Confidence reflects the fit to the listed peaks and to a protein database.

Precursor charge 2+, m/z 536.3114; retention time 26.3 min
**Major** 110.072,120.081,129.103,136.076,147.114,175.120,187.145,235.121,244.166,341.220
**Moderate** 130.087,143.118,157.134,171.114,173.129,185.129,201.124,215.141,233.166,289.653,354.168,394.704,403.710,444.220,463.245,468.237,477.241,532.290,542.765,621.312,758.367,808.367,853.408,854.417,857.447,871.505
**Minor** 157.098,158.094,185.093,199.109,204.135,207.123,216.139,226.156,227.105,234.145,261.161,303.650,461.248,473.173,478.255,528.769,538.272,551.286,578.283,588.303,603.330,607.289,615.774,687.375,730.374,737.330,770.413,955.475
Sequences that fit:
- TVAIVNPTTR, 90%
Precursor mass error: -0.2 ppm | Explained intensity: 12% | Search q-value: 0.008
Fragment ions:
* 175.12 = y1+
* 588.30 = y5+
* 687.38 = y6+
* 871.51 = y8+
* 201.12 = b2+
* 158.09 = y1-NH3+
* 173.13 = a2+
* 244.17 = a3+

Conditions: Cleaved with trypsin. Peptide fragmentation: HCD.